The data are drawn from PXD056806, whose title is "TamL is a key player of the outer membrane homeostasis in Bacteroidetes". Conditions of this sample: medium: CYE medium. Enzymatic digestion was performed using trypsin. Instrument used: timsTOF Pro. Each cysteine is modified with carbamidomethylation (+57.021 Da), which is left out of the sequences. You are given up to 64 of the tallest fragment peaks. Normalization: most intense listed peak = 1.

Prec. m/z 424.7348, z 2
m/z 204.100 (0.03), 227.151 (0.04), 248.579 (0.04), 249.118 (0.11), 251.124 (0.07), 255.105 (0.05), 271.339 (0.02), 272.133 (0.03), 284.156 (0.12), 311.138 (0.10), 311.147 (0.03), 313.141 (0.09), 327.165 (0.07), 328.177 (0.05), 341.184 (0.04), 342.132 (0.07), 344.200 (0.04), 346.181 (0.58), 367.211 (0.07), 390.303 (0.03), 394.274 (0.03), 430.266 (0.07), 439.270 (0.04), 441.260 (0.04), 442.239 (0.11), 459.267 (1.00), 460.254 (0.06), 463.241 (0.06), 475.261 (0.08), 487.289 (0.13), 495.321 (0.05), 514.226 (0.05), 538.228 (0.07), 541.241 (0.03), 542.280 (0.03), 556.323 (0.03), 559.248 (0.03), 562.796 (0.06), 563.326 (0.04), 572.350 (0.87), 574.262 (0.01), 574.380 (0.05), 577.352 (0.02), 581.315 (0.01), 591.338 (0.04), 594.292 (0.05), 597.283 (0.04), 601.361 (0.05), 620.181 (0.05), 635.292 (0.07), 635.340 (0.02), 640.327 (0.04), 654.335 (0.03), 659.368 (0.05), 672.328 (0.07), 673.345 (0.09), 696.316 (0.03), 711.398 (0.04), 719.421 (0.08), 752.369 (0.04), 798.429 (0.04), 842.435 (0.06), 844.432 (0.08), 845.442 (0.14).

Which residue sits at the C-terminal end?
Residue: arginine (R).

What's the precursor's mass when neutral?
A neutral mass of 847.455 Da follows from (m/z − 1.00728) × 2.

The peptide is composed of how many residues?
Peptide length = 7 residues.

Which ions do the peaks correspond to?
ion	m/z
y2-NH3	272.133
y3	346.181
y4-H2O	441.260
y4-NH3	442.239
y4	459.267
y5	572.350
y6	719.421

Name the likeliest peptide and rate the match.
EFIIGNR
Match confidence: 99%

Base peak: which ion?
m/z 459.267 is identified as y4, representing the last 4 residues (IGNR), charge 1+.

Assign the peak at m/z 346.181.
That peak, m/z 346.181, is y3: the last 3 residues (GNR), charge 1+.

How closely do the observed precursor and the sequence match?
Expected m/z 424.7349; deviation -0.2 ppm.

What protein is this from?
Multifunctional fusion protein (secDF, Q5I6C2), residues 899 to 905 (not unique: other genes encoding it, 1).